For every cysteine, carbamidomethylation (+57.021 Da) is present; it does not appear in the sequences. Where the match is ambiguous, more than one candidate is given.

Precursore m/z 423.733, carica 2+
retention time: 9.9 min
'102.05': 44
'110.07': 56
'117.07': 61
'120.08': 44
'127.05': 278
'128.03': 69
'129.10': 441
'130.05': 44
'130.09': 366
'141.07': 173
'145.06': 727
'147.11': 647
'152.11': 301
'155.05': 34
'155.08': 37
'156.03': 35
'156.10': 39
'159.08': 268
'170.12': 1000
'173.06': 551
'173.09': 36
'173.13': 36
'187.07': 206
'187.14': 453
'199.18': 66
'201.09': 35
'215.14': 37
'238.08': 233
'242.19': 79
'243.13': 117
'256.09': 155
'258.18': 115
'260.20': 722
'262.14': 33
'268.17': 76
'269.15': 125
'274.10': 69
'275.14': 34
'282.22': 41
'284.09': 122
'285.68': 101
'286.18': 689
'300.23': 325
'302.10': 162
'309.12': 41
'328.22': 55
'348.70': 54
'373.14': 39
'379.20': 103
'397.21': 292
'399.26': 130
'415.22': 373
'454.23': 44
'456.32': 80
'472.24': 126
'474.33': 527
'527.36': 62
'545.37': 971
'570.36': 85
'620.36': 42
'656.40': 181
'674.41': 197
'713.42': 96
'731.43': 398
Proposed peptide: DGEAK[hydroxyisobutyryl]IK - 90%
Share of listed intensity explained: 67%; Bond coverage: 6 of 6; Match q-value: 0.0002; Source protein: V-type proton ATPase catalytic subunit A (Atp6v1a, P50516); Location: 592-598; Taxon: Mus musculus; Order not fixed by the main ion series: none
Marked peaks:
'102.05': 44 imm. E
'110.07': 56 ?
'117.07': 61 ?
'120.08': 44 ?
'127.05': 278 ?
'128.03': 69 ?
'129.10': 441 y1-H2O
'130.05': 44 ?
'130.09': 366 y1-NH3
'141.07': 173 ?
'145.06': 727 a2
'147.11': 647 y1
'152.11': 301 ?
'155.05': 34 b2-H2O
'155.08': 37 ?
'156.03': 35 ?
'156.10': 39 ?
'159.08': 268 internal-GE-CO
'170.12': 1000 ?
'173.06': 551 b2
'173.09': 36 internal-EA-CO
'173.13': 36 ?
'187.07': 206 internal-GE
'187.14': 453 ?
'199.18': 66 ?
'201.09': 35 internal-EA
'215.14': 37 ?
'238.08': 233 ?
'242.19': 79 y2-H2O
'243.13': 117 ?
'256.09': 155 ?
'258.18': 115 internal-AK[hydroxyisobutyryl]-CO
'260.20': 722 y2
'262.14': 33 ?
'268.17': 76 ?
'269.15': 125 ?
'274.10': 69 a3
'275.14': 34 ?
'282.22': 41 ?
'284.09': 122 b3-H2O
'285.68': 101 ?
'286.18': 689 internal-AK[hydroxyisobutyryl]
'300.23': 325 internal-K[hydroxyisobutyryl]I-CO
'302.10': 162 b3
'309.12': 41 ?
'328.22': 55 internal-K[hydroxyisobutyryl]I
'348.70': 54 ?
'373.14': 39 b4
'379.20': 103 ?
'397.21': 292 ?
'399.26': 130 internal-AK[hydroxyisobutyryl]I
'415.22': 373 p-NH3²⁺
'454.23': 44 ?
'456.32': 80 y3-H2O
'472.24': 126 internal-GEAK[hydroxyisobutyryl]
'474.33': 527 y3
'527.36': 62 y4-H2O
'545.37': 971 y4
'570.36': 85 ?
'620.36': 42 ?
'656.40': 181 y5-H2O
'674.41': 197 y5
'713.42': 96 y6-H2O
'731.43': 398 y6

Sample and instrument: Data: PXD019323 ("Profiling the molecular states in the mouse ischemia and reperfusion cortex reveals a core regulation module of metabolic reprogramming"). The sample was obtained from Mus musculus. The enzyme used for digestion was trypsin. Spectra were acquired by HCD fragmentation; the instrument was Q Exactive Plus.